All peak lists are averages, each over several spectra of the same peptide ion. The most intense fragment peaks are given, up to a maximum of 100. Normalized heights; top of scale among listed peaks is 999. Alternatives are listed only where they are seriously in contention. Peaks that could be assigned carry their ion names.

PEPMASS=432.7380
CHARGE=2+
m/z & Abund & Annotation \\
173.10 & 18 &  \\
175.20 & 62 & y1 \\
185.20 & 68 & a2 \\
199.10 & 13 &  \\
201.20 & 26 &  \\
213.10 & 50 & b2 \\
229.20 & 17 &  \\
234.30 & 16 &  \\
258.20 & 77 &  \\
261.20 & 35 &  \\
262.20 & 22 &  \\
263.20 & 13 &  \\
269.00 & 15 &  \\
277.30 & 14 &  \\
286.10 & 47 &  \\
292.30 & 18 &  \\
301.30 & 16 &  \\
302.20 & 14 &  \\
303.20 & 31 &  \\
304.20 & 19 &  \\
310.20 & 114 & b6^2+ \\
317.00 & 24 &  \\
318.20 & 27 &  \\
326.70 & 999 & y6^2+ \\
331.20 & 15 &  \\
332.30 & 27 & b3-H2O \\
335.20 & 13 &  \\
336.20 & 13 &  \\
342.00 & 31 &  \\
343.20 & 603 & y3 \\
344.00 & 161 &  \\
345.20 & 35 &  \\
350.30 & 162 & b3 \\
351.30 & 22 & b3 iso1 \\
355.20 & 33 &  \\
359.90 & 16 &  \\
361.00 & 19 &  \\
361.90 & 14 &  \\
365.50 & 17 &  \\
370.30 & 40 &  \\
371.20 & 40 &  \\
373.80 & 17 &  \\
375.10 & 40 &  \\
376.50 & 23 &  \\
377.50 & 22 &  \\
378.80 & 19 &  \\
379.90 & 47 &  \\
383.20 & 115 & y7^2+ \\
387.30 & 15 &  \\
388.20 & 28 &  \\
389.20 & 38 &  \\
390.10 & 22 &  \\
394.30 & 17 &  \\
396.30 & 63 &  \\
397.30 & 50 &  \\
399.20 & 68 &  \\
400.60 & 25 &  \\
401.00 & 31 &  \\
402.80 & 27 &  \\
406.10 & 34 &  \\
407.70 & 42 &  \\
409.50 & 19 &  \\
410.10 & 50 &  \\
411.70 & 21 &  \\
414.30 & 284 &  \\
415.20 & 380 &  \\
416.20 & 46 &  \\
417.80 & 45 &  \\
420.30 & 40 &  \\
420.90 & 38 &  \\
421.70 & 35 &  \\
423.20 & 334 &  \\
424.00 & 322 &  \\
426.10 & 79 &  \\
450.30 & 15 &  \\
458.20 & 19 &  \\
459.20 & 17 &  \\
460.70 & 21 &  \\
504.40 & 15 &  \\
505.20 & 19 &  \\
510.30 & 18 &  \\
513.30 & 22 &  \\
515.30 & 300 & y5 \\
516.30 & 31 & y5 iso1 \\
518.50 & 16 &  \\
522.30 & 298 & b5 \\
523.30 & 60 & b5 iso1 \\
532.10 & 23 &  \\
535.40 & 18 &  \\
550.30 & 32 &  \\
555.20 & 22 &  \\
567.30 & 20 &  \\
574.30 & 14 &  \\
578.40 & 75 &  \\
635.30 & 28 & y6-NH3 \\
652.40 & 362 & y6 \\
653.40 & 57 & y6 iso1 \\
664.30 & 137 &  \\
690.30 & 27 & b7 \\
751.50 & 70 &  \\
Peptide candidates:
* VLHGDPAR (prob. 0.99)
Molecular formula: C37H61N13O11
Species: Schizosaccharomyces pombe

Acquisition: Sample source (organism): Schizosaccharomyces pombe. For these spectra the fragmentation method was CID. Fragment masses are of low resolution, good to about 0.5 m/z.